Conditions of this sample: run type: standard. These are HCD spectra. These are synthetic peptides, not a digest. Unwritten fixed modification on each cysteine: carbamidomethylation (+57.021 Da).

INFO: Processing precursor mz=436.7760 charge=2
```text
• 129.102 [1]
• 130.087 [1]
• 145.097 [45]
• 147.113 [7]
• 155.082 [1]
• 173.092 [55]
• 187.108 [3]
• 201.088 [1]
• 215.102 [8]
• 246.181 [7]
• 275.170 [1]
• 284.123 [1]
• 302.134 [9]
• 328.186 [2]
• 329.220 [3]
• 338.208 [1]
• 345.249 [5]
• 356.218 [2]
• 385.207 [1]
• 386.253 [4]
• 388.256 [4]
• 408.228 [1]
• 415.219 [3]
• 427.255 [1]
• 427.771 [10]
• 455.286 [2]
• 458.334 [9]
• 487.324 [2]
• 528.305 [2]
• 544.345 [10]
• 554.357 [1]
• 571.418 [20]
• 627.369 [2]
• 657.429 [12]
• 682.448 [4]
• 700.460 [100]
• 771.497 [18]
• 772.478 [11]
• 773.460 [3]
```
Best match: TAELLVVK (prob. 99%)
Modified residues: none | Chemical formula: C40H73N9O12 | Calculated monoisotopic mass: 871.5379 Da | Backbone bonds with an ion: 7 of 7 | Stretches of unproven order: none
Annotated peaks:
129.10	y1-H2O
130.09	y1-NH3
145.10	a2
147.11	y1
155.08	b2-H2O
173.09	b2
201.09	int AE
246.18	y2
284.12	b3-H2O
302.13	b3
338.21	int ELL-H2O
345.25	y3
356.22	int ELL
386.25	y7²⁺
415.22	b4
427.26	int AELL
427.77	precursor-H2O²⁺
455.29	int ELLV
458.33	y4
528.31	b5
571.42	y5
627.37	b6
682.45	y6-H2O
700.46	y6
771.50	y7